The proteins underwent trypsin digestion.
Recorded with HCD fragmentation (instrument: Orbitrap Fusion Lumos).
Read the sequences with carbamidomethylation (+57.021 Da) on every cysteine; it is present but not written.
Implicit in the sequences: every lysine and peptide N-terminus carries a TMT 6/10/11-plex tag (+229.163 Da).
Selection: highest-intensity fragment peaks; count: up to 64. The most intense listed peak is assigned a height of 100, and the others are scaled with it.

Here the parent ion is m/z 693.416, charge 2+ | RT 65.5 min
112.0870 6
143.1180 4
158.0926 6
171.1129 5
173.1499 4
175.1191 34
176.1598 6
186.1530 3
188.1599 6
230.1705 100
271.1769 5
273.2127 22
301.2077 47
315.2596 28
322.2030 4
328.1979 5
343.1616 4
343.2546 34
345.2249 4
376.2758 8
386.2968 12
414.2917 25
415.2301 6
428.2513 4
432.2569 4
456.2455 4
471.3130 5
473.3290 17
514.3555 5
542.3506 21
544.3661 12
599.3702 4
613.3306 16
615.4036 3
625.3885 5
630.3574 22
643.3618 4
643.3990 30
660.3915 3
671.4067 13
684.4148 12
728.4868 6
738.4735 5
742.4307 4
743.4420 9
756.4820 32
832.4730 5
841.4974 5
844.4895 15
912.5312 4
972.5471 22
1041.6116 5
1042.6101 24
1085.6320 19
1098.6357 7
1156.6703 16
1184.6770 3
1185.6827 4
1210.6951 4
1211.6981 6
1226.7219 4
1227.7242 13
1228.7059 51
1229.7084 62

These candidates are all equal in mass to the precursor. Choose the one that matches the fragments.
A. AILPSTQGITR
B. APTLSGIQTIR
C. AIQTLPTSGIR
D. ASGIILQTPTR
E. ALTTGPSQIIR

C fits best. A count of matched b and y ions gives 6 for A, 5 for B, 15 for C, 5 for D and 7 for E.

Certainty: 99%
Fragment matches: y1 at 175.1191, y3 at 345.2249, y4 at 432.2569, y6 at 630.3574, y7 at 743.4420, y8 at 844.4895, y9 at 972.5471, y10 at 1085.6320, b1 at 301.2077, b2 at 414.2917, b3 at 542.3506, b4 at 643.3990, b5 at 756.4820, b8 at 1041.6116, b9 at 1098.6357, y1-17 at 158.0926, y2-17 at 271.1769, y3-17 at 328.1979, y4-17 at 415.2301, y6-17 at 613.3306, b4-18 at 625.3885, b5-18 at 738.4735, a1 at 273.2127, a2 at 386.2968, a3 at 514.3555, a4 at 615.4036, a5 at 728.4868, parent-18(2+) at 684.4148, internal GI-28 at 143.1180, internal GI at 171.1129, internal PTSG at 343.1616, internal PTSGI at 456.2455, immonium R-17 at 112.0870, intact tag at 230.1705